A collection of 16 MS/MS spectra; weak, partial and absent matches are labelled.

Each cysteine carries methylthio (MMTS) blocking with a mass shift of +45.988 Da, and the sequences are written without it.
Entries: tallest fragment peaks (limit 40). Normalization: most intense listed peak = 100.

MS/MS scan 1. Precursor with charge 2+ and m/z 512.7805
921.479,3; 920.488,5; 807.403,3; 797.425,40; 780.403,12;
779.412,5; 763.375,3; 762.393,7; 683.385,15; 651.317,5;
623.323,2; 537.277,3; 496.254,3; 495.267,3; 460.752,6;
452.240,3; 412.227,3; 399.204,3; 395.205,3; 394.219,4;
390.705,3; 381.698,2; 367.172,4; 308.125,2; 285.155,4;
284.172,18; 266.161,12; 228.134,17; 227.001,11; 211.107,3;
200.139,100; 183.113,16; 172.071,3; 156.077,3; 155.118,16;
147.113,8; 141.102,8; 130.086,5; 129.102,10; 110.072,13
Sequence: NINGITQHK
Confidence in the match: 99%
Other candidates: none close
Molecular formula: C43H73N15O14; Explained intensity: 75%; Taxon: Homo sapiens
Peak identities: {"200.139": "a2", "797.425": "y7", "284.172": "y2", "228.134": "b2", "683.385": "y6", "110.072": "Imm-H", "780.403": "y7-NH3", "266.161": "y2-H2O", "129.102": "y1-H2O", "147.113": "y1", "130.086": "y1-NH3", "779.412": "y7-H2O", "285.155": "internal-ING", "367.172": "internal-TQH", "394.219": "y3-H2O", "399.204": "b4", "395.205": "y3-NH3", "211.107": "b2-NH3", "412.227": "y3", "390.705": "y7-NH3++", "495.267": "y4-H2O", "172.071": "internal-NG", "496.254": "y4-NH3"}

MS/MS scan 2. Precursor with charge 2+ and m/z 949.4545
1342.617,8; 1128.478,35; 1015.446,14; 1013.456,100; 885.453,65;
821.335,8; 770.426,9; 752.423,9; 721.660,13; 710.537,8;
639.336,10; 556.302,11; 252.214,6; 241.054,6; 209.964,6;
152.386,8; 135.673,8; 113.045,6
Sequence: ELAEITLDPPPNCSAGPK
Confidence in the match: 60%
Other candidates: none close
Peak identities: {"1013.456": "y10", "885.453": "b8", "1128.478": "y11", "556.302": "b5", "639.336": "b6-H2O", "770.426": "b7", "752.423": "b7-H2O", "1342.617": "y13"}

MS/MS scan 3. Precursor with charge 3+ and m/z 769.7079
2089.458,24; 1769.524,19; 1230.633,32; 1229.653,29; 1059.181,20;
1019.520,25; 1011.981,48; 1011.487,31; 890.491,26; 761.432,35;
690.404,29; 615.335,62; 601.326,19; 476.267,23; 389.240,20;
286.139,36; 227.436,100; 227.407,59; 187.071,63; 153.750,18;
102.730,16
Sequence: GEVPCTVTSASPLEEATLSELK
Confidence in the match: 90%
Other candidates: none close
Molecular formula: C97H163N23O37S2; Explained intensity: 58%; Taxon: Homo sapiens
Peak identities: {"187.071": "b2", "615.335": "y11++", "1011.981": "y19++ isotope", "286.139": "b3", "761.432": "y7", "1011.487": "y19++", "690.404": "y6", "1229.653": "y11", "890.491": "y8", "1019.520": "y9", "476.267": "y4", "389.240": "y3"}

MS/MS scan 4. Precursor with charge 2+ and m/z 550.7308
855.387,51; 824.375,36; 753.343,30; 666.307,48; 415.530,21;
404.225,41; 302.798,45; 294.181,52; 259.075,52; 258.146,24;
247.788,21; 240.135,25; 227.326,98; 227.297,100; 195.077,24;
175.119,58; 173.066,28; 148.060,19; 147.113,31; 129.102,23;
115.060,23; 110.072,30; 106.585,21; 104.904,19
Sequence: EM(+15.99)ASCITQR
Confidence in the match: 99%
Other candidates: none close
Molecular formula: C41H73N13O16S3; Explained intensity: 29%; Taxon: Homo sapiens
Peak identities: {"175.119": "y1", "259.075": "b2-H2O", "666.307": "y5", "404.225": "y3", "824.375": "y7", "753.343": "y6"}

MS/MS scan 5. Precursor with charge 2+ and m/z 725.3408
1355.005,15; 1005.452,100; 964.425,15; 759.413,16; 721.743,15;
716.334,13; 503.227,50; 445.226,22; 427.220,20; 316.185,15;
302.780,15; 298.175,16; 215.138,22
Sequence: TLTEPCPLASESR
Confidence in the match: 90%
Other candidates: none close
Molecular formula: C59H100N16O22S2; Explained intensity: 77%; Taxon: Homo sapiens
Peak identities: {"1005.452": "y9", "503.227": "y9++", "445.226": "b4", "215.138": "b2", "427.220": "b4-H2O", "298.175": "b3-H2O", "316.185": "b3", "716.334": "p-H2O++"}

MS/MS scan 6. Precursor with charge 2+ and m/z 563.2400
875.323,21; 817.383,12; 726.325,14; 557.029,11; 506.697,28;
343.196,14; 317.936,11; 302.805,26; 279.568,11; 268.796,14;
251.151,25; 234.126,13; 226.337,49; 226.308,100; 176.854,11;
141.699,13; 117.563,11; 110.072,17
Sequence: LHCESESFK
Confidence in the match: 90%
Other candidates: none close
Molecular formula: C47H72N12O16S2; Explained intensity: 26%; Taxon: Homo sapiens
Peak identities: {"506.697": "y8++", "251.151": "b2", "875.323": "y7", "110.072": "Imm-H", "726.325": "y6"}

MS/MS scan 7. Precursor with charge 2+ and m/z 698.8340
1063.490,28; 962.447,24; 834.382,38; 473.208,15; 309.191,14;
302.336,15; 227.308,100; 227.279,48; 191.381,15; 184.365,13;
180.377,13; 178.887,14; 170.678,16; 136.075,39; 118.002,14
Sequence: AVYTQDCPLAAAK
Confidence in the match: 90%
Other candidates: none close
Molecular formula: C60H97N15O19S2; Explained intensity: 35%; Taxon: Homo sapiens
Peak identities: {"136.075": "Imm-Y", "834.382": "y8", "1063.490": "y10", "962.447": "y9", "473.208": "y9-NH3++"}

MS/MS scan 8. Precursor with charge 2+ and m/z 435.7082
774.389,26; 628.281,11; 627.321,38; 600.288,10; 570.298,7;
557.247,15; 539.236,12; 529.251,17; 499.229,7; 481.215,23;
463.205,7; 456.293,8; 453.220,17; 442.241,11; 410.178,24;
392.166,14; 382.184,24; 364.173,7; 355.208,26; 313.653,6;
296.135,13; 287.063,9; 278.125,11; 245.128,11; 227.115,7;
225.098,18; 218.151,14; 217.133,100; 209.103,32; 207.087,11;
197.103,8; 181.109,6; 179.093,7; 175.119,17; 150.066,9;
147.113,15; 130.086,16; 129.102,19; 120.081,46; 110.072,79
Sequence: CHQPLAR
Confidence in the match: 90%
Other candidates: none close
Molecular formula: C35H59N13O9S2; Explained intensity: 15%; Taxon: Homo sapiens
Peak identities: {"110.072": "Imm-H", "175.119": "y1", "287.063": "b2", "456.293": "y4"}

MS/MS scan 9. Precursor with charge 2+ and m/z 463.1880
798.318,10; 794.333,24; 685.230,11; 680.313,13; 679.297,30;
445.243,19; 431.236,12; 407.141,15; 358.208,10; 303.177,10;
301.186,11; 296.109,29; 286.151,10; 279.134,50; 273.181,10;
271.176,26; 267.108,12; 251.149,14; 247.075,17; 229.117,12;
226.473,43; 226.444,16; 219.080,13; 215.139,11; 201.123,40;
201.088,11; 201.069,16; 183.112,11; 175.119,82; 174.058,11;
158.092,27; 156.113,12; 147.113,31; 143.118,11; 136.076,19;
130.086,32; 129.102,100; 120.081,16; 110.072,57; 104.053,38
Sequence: MDCVQQR
Confidence in the match: 98%
Other candidates: none close
Molecular formula: C34H60N12O12S3; Explained intensity: 28%; Taxon: Homo sapiens
Peak identities: {"175.119": "y1", "104.053": "Imm-M", "679.297": "y5", "158.092": "y1-NH3", "794.333": "y6", "247.075": "b2", "219.080": "a2", "431.236": "y3", "286.151": "y2-NH3", "303.177": "y2"}

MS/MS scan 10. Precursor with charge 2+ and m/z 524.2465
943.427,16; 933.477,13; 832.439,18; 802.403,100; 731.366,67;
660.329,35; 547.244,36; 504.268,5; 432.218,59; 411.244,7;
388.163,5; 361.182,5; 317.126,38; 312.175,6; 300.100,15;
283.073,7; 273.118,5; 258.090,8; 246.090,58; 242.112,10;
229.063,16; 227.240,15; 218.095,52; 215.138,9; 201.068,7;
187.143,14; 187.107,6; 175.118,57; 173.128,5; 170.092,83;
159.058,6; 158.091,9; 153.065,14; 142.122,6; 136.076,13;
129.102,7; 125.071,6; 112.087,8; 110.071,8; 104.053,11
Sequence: NMAALDAADR
Confidence in the match: 99%
Other candidates: none close
Molecular formula: C41H70N14O16S; Explained intensity: 67%; Taxon: Homo sapiens
Peak identities: {"802.403": "y8", "731.366": "y7", "432.218": "y4", "246.090": "b2", "175.118": "y1", "218.095": "a2", "317.126": "b3", "547.244": "y5", "660.329": "y6", "229.063": "b2-NH3", "300.100": "b3-NH3", "104.053": "Imm-M", "158.091": "y1-NH3", "112.087": "Imm-R-NH3", "388.163": "b4", "361.182": "y3", "273.118": "y2-NH3"}

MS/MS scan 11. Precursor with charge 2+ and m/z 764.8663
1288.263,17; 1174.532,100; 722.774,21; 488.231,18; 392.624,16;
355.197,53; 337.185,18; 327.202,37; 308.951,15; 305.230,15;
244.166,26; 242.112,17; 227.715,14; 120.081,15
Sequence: PGSLPLNAEACWPK
Confidence in the match: 60%
Other candidates: none close
Peak identities: {"1174.532": "y10", "355.197": "b4", "327.202": "a4", "244.166": "y2", "337.185": "b4-H2O", "242.112": "b3"}

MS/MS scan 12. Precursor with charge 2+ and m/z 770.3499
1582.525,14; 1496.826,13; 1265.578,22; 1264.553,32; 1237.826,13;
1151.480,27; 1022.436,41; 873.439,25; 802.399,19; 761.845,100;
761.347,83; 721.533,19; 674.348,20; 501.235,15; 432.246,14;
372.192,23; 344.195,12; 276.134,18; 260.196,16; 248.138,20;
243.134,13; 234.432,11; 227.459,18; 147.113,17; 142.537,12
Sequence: QFLECAQNQGDIK
Confidence in the match: 99%
Other candidates: none close
Molecular formula: C64H102N18O22S2; Explained intensity: 78%
Peak identities: {"761.845": "p-NH3++", "761.347": "p-H2O++", "1022.436": "y9", "1264.553": "y11", "1151.480": "y10", "873.439": "y8", "372.192": "b3-NH3", "248.138": "a2", "674.348": "y6", "802.399": "y7", "276.134": "b2", "147.113": "y1", "260.196": "y2", "501.235": "b4-NH3", "432.246": "y4", "243.134": "internal-LE"}

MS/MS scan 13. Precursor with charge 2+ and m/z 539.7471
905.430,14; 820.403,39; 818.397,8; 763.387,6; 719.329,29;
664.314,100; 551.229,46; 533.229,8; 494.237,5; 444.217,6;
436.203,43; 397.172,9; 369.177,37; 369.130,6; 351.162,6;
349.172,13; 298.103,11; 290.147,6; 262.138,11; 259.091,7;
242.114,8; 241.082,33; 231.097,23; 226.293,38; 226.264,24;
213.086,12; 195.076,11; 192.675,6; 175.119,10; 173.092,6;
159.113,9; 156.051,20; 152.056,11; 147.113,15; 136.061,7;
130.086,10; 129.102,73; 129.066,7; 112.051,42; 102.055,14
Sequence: EEGVIDSSDK
Confidence in the match: 99%
Other candidates: none close
Molecular formula: C43H71N11O21; Explained intensity: 57%; Taxon: Homo sapiens
Peak identities: {"664.314": "y6", "129.102": "y1-H2O", "551.229": "y5", "436.203": "y4", "820.403": "y8", "241.082": "b2-H2O", "231.097": "a2", "147.113": "y1", "102.055": "a1", "349.172": "y3", "298.103": "b3-H2O", "262.138": "y2", "130.086": "y1-NH3", "397.172": "b4-H2O", "259.091": "b2", "763.387": "y7"}

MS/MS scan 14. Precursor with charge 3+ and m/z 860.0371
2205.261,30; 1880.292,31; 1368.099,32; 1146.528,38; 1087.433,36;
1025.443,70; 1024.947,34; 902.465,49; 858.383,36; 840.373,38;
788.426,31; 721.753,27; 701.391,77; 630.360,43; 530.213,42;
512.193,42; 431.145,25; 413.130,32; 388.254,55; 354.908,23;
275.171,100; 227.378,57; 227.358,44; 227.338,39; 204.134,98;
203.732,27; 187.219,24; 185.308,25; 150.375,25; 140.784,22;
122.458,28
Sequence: EGDEVGTGITDDNEDENSANQIAGK
Confidence in the match: 90%
Other candidates: none close
Molecular formula: C101H160N30O49; Explained intensity: 63%; Taxon: Homo sapiens
Peak identities: {"275.171": "y3", "204.134": "y2", "701.391": "y7", "1025.443": "y20++ isotope", "388.254": "y4", "902.465": "y9", "630.360": "y6", "530.213": "b5", "512.193": "b5-H2O", "840.373": "b9-H2O", "1146.528": "y11", "858.383": "b9", "1024.947": "y20++", "413.130": "b4-H2O", "788.426": "y8", "431.145": "b4"}

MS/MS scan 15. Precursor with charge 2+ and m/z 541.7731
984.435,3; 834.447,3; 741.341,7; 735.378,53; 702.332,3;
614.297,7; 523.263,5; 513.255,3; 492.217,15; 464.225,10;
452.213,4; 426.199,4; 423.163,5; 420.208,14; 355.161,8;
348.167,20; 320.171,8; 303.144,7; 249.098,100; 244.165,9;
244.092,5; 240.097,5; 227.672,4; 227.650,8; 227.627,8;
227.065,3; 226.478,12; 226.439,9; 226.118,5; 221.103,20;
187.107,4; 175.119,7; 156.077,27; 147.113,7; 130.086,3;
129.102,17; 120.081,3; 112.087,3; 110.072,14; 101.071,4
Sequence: (-17.03)-QHVPEQHPK
Confidence in the match: 99%
Other candidates: none close
Molecular formula: C48H71N15O14; Explained intensity: 62%; Taxon: Homo sapiens
Peak identities: {"249.098": "b2", "735.378": "y6", "221.103": "a2", "348.167": "b3", "129.102": "y1-H2O", "492.217": "internal-PEQH", "110.072": "Imm-H", "244.165": "y2", "355.161": "internal-PEQ", "320.171": "a3", "147.113": "y1", "101.071": "Imm-Q", "130.086": "y1-NH3", "834.447": "y7"}

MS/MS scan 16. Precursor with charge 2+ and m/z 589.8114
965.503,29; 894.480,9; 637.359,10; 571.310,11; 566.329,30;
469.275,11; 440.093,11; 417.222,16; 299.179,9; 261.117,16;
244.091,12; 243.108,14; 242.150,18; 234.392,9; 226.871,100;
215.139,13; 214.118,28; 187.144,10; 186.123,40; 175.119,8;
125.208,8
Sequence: NVAGAEAPPPQK
Confidence in the match: 90%
Other candidates: none close
Molecular formula: C51H83N15O17; Explained intensity: 36%; Taxon: Homo sapiens
Peak identities: {"186.123": "a2", "566.329": "y5", "965.503": "y10", "214.118": "b2", "469.275": "y4", "637.359": "y6"}

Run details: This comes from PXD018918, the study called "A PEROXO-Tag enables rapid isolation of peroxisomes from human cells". Sample source (organism): Homo sapiens. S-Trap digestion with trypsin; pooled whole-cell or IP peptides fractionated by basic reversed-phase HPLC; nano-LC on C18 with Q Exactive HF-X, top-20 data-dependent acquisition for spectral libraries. Sample conditions: strain: HEK293T; material: whole-cell lysate; extract: none (whole-cell digest); pool: Control-PEROXO and HA-PEROXO cells combined, high pH fractionated. The enzyme used for digestion was trypsin. Source instrument: Q Exactive HF-X.